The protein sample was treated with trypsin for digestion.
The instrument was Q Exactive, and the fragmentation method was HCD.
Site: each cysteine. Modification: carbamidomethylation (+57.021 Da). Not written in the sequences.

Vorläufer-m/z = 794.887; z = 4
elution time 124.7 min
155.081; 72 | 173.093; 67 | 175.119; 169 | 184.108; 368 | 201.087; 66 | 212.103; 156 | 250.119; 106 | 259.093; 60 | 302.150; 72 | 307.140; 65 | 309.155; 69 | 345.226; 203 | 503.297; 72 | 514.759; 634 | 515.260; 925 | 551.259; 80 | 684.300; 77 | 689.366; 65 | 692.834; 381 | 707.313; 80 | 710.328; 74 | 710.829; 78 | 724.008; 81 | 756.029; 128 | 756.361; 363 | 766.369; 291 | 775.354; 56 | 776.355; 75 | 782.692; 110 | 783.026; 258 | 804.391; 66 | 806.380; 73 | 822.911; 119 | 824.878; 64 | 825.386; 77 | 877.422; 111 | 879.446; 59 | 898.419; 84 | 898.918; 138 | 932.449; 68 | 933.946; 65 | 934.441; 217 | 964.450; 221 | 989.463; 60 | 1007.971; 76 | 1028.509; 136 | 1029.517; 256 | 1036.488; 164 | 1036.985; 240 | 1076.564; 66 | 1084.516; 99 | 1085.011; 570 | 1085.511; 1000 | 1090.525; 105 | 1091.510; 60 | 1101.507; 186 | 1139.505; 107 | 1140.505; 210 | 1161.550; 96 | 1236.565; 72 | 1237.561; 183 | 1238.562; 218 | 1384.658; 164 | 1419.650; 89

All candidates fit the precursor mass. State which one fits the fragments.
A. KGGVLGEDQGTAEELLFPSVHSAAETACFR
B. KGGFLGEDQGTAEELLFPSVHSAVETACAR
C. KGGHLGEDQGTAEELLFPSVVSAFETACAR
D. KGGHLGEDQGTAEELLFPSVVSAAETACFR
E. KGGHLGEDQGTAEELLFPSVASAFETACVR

Select B (KGGFLGEDQGTAEELLFPSVHSAVETACAR). A count of matched b and y ions gives 1 for A, 21 for B, 3 for C, 2 for D and 2 for E.

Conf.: very strong, 99%
Peaks accounted for:
y13^2	692.834
y14^2	766.369
b20-H2O^2	1029.517
y9	964.450
y10	1101.507
y1	175.119
y13	1384.658
y15^2	822.911
y8	877.422
b11	1090.525
b12	1161.550
b14	1419.650
y6	707.313
y10^2	551.259
b14^2 13C	710.829
b14^2	710.328
y7	806.380
b5	503.297
b9	932.449
b8	804.391
b7	689.366
b10	989.463
y16^2	879.446